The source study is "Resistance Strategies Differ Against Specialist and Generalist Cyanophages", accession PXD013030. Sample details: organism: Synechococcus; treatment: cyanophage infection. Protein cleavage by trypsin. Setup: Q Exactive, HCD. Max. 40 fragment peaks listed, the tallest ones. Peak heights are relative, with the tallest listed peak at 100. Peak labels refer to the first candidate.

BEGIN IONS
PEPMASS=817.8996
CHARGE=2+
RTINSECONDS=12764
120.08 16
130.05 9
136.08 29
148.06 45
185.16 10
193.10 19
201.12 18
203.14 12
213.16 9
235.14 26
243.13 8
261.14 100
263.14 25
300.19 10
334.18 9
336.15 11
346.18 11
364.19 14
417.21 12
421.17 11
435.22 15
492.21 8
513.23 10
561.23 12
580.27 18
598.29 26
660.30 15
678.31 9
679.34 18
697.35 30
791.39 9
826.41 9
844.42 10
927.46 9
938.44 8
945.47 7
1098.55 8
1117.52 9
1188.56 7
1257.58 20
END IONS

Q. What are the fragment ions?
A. b6+ = 697.35, Y immonium = 136.08, b5+ = 598.29, a2+ = 235.14, b2+ = 263.14, b12-H2O+ = 1257.58, int VT = 201.12, b6-H2O+ = 679.34, b5-H2O+ = 580.27, F immonium = 120.08, int VTYA = 435.22, b3+ = 364.19, b3-H2O+ = 346.18, int FTGD = 421.17, int TYA = 336.15, b7+ = 844.42, b7-H2O+ = 826.41, b10+ = 1117.52, int YAV = 334.18, b8-H2O+ = 927.46, y9+ = 938.44, b11+ = 1188.56, b8+ = 945.47

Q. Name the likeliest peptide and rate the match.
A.
* YVTYAVFTGDASILD (0.95)

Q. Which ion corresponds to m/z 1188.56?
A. The signal at m/z 1188.56 is annotated b11+: the first 11 residues (YVTYAVFTGDA), charge 1+.

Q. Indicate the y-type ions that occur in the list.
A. y9.

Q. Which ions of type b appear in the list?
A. b2, b3, b5, b6, b7, b8, b10 and b11.